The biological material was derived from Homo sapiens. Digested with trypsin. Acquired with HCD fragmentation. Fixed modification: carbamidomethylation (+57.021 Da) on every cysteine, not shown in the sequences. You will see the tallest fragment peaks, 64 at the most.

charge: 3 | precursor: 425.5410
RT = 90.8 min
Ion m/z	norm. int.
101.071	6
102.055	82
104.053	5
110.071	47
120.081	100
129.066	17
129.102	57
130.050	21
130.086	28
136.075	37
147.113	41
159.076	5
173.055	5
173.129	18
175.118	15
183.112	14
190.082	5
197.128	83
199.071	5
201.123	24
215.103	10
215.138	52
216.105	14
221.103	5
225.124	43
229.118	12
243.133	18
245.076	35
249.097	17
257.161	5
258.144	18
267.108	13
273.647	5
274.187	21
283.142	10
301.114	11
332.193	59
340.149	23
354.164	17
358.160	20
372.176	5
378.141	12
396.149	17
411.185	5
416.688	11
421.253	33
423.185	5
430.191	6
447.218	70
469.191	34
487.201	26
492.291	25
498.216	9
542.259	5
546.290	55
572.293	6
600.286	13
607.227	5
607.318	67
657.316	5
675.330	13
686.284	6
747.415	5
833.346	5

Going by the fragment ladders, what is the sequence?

The precursor, m/z 425.5410 with charge state 3+, has neutral mass 1273.601 Da.

In the y series, reading runs from the C-terminus and begins at water plus a proton (19.018):
y1 147.113: +128.095 = K
y3 332.193: +185.080 = a mass that would fit A + N, or G + Q
y4 447.218: +115.025 = D
y5 546.290: +99.072 = V
y6 675.330: +129.040 = E
Last y ion to whole peptide (MH+): 599.28 = a gap (residues unknown)

b series, reading in from the N-terminus, initial value a proton (1.007):
b2 243.133: +242.126 = a mass that would fit E + L/I, or K + N
b3 372.176: +129.043 = E
b4 487.201: +115.025 = D
b5 600.286: +113.085 = L/I

The steps fix <gap 242.126>EDLEVD<gap 185.080>K, where a mass stands for residues that they leave open. Any L could be I.

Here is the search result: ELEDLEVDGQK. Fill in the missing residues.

Gap 242.126 -> EL (242.127)
Gap 185.080 -> GQ (185.080)
Peptide mass: 1273.604 Da (calculated).

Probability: 99%
Interpreted peaks: 101.071 imm(Q), 102.055 a1, 129.102 y1-H2O, 130.086 y1-NH3, 147.113 y1, 173.055 int DG, 201.123 int DL-CO, 215.103 int VD, 215.138 a2, 225.124 b2-H2O, 229.118 int DL, 243.133 b2, 245.076 int ED, 257.161 y2-H2O, 258.144 y2-NH3, 273.647 y5++, 301.114 int DGQ, 332.193 y3, 340.149 int LED-H2O, 354.164 b3-H2O, 358.160 int LED, 372.176 b3, 430.191 y4-NH3, 447.218 y4, 469.191 b4-H2O, 487.201 b4, 546.290 y5, 572.293 a5, 600.286 b5, 657.316 y6-H2O, 675.330 y6